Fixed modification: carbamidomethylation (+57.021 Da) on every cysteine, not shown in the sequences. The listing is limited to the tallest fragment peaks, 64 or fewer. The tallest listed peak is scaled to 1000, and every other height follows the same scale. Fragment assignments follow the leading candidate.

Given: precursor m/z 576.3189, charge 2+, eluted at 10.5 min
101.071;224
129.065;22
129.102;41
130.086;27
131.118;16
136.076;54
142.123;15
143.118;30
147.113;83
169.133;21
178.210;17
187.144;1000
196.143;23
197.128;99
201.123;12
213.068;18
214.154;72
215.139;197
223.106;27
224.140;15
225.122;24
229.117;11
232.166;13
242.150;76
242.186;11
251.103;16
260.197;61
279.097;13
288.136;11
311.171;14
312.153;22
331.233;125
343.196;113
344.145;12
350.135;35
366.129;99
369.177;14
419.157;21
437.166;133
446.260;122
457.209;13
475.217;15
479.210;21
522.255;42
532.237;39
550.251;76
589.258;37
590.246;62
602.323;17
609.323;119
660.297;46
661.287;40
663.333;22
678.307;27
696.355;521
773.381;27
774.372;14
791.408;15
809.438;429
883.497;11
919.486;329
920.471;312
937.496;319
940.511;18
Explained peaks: 147.113 [y1 +K], 260.197 [y2 +L], 331.233 [y3 +A], 446.260 [y4 +D], 609.323 [y5 +Y], 696.355 [y6 +S], 809.438 [y7 +I], 937.496 [y8 +Q], 215.139 [b2 +TL], 343.196 [b3 +Q], 129.102 [y1-18], 130.086 [y1-17], 242.186 [y2-18], 919.486 [y8-18], 920.471 [y8-17], 197.128 [b2-18], 187.144 [a2], 201.123 [IS internal], 214.154 [LQ-28 internal], 223.106 [SY-28 internal], 242.150 [LQ internal], 251.103 [SY internal], 279.097 [YD internal], 350.135 [YDA internal], 366.129 [SYD internal], 437.166 [SYDA internal], 479.210 [ISYD internal], 101.071 [imm. Q], 136.076 [imm. Y]
Best candidate: TLQISYDALK - secure
Formula: C52H86N12O17
Monoisotopic mass: 1150.6234 Da
Intensity explained: 85%
Backbone bonds with an ion: 8 of 9
Precursor neutral mass: 1150.623 Da
Stretches of unproven order: T1-L2

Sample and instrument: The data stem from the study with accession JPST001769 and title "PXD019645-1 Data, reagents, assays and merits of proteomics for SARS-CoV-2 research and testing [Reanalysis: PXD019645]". Enzymatic digestion was performed using trypsin. MS instrument: Orbitrap Fusion Lumos.